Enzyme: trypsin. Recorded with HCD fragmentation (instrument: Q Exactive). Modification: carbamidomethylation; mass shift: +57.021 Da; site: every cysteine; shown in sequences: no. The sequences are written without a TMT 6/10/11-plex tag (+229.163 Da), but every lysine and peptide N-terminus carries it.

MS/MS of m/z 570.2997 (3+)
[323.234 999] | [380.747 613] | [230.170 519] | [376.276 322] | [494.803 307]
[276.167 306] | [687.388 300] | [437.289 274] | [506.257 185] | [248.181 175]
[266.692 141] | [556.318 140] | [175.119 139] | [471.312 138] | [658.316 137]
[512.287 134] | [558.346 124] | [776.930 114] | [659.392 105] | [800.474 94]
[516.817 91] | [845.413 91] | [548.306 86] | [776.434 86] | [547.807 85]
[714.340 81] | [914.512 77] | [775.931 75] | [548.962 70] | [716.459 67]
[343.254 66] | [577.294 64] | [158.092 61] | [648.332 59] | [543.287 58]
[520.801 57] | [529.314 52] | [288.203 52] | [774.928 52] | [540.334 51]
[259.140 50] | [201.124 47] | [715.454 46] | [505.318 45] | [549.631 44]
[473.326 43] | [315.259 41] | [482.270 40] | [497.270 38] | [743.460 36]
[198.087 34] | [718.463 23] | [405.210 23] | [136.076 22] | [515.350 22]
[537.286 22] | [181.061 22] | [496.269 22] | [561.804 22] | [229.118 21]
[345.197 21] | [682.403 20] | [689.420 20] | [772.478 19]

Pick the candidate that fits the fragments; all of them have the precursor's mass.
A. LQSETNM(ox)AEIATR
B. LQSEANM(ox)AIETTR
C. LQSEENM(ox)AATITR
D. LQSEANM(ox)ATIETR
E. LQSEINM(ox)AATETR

Selected: E, LQSEINM(ox)AATETR.

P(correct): 90%
Labelled peaks: 175.119 = y(1), 276.167 = y(2), 405.210 = y(3), 506.257 = y(4), 577.294 = y(5), 648.332 = y(6), 343.254 = b(1), 471.312 = b(2), 558.346 = b(3), 687.388 = b(4), 800.474 = b(5), 914.512 = b(6), 158.092 = y(1)-NH3, 259.140 = y(2)-NH3, 845.413 = y(8)-CH4SO, 540.334 = b(3)-H2O, 315.259 = a(1), 659.392 = a(4), 772.478 = a(5), 548.962 = parent-CH4SO³⁺, 230.170 = whole tag